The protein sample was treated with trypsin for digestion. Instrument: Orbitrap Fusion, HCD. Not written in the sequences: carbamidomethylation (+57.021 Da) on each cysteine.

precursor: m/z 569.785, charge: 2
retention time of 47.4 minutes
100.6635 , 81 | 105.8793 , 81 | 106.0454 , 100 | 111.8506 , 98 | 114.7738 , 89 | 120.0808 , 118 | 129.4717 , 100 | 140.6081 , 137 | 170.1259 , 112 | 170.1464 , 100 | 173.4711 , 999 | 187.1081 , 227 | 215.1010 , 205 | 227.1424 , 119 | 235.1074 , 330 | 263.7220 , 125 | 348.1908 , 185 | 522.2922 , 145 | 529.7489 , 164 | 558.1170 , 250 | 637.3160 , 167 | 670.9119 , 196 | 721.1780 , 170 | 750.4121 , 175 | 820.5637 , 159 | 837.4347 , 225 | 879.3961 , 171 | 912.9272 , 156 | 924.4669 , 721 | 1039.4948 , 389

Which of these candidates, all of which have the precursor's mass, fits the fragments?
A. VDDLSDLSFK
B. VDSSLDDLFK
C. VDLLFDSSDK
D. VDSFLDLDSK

Option B: VDSSLDDLFK. For the b and y ions, the match counts are 3 for A, 6 for B, 3 for C and 4 for D.

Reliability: 99%
Fragment matches: 522.29 y4, 637.32 y5 +D, 837.43 y7 +SL, 924.47 y8 +S, 1039.49 y9 +D, 215.10 b2 +VD, 187.11 a2, 120.08 immonium F